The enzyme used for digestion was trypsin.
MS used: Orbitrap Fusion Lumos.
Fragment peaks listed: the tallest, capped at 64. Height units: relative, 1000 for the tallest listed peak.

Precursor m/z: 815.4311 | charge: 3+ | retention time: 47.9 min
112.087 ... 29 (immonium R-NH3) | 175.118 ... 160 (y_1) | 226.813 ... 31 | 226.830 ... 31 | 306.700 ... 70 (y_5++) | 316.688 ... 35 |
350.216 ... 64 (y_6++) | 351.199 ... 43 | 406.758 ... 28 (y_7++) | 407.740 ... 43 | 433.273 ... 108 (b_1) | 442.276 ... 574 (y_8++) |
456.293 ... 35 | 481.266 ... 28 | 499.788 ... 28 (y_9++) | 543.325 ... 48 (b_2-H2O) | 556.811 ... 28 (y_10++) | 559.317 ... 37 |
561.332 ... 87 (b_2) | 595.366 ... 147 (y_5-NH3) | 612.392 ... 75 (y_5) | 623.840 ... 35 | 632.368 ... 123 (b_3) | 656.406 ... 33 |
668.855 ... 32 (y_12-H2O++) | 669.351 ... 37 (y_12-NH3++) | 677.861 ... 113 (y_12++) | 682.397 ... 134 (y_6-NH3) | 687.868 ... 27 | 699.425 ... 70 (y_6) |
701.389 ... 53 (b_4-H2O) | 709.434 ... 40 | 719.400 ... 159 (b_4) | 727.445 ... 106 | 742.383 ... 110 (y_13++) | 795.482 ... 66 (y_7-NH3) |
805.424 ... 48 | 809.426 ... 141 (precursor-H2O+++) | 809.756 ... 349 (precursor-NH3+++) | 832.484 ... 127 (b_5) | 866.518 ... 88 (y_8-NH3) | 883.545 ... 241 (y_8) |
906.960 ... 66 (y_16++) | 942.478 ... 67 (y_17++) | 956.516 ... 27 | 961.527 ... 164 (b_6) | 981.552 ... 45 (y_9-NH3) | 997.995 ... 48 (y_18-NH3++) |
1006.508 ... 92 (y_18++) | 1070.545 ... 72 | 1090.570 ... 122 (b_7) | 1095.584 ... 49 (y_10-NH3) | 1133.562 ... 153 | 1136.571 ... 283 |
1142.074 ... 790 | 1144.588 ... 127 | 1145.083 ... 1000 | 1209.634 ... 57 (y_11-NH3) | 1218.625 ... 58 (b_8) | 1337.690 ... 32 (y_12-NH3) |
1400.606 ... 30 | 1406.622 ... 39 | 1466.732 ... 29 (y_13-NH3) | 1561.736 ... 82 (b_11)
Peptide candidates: {"[+304.2071]-QQASLEEQNNDALSPAIRR": 0.99}
Modifications: a TMTpro tag on the N-terminus
Calculated mass: 2443.2740 Da
Explained intensity: 58%
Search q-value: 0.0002